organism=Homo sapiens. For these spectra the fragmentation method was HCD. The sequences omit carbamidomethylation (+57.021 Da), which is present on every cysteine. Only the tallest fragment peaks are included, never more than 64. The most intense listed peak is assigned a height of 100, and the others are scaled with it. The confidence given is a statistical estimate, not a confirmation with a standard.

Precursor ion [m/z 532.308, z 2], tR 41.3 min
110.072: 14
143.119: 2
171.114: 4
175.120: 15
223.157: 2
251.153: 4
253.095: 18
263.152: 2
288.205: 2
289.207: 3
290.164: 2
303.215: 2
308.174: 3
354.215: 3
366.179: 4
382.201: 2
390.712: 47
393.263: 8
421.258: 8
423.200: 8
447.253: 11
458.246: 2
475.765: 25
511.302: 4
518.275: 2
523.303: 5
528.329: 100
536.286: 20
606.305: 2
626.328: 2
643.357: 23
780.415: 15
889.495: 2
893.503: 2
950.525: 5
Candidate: IGLHDPQKR
How sure: 0.99
Runners-up: none found
Mods: none
Matched intensity: 97%
Cleavages seen: 7 of 8
Protein match: Regenerating islet-derived protein 4 (REG4, Q9BYZ8)
Taxon: Homo sapiens
Measured neutral mass: 1062.601 Da
Order not fixed by the main ion series: P6-Q7
Peak assignments:
528.329 y_4
390.712 y_6++
475.765 y_8++
643.357 y_5
536.286 b_5
253.095 HD internal
780.415 y_6
175.120 y_1
110.072 immonium H
447.253 y_7++
393.263 a_4
423.200 GLHD internal
421.258 b_4
523.303 prec-H2O++
950.525 y_8
171.114 b_2
366.179 LHD internal
511.302 y_4-NH3
251.153 LH internal
308.174 GLH internal
354.215 PQK internal
303.215 y_2
893.503 y_7
223.157 LH-CO internal
518.275 b_5-H2O
382.201 y_6-NH3++
626.328 y_5-NH3
143.119 a_2
889.495 b_8